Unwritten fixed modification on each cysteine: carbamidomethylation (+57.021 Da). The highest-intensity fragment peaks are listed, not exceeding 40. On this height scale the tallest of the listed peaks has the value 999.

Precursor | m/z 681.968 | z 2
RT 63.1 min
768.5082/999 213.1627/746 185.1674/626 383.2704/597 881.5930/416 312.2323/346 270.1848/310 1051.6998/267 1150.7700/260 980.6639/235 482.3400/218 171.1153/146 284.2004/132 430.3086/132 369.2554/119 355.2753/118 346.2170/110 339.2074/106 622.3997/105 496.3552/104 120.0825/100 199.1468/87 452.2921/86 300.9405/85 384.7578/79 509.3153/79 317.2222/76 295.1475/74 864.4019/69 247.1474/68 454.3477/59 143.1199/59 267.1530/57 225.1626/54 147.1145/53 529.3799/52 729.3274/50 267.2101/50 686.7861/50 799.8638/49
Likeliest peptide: VIVAVLPAAVIGLK [0.99]
Chemical formula: C66H119N15O15
Backbone bonds with an ion: 9 of 13
From protein: Undecaprenyl-diphosphatase (uppP, A0AAW8RAN6)
Protein positions: 89-102
Protein's organism: Carnobacterium divergens
Measured neutral mass: 1361.921 Da
Order taken from the database: V1-I2, P7-A9, G12-L13
Peaks accounted for: 143.12 internal VA-CO | 147.11 y1 | 171.12 internal VA | 185.17 a2 | 213.16 b2 | 270.18 internal VAV | 284.20 internal IVA | 312.23 b3 | 317.22 y3 | 339.21 internal PAAV | 355.28 a4 | 383.27 b4 | 384.76 y8(2+) | 430.31 y4 | 452.29 internal PAAVI | 454.35 a5 | 482.34 b5 | 509.32 internal PAAVIG | 529.38 y5 | 768.51 y8 | 881.59 y9 | 980.66 y10 | 1051.70 y11 | 1150.77 y12

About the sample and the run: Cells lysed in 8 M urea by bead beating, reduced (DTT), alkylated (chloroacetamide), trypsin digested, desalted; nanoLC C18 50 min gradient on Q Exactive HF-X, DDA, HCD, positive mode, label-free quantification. Recorded for this sample: material: bacterial cells; medium: meat simulation medium; time: exponential growth phase. The protease used was trypsin. Fragment spectra were generated by HCD and measured on Q Exactive HF-X.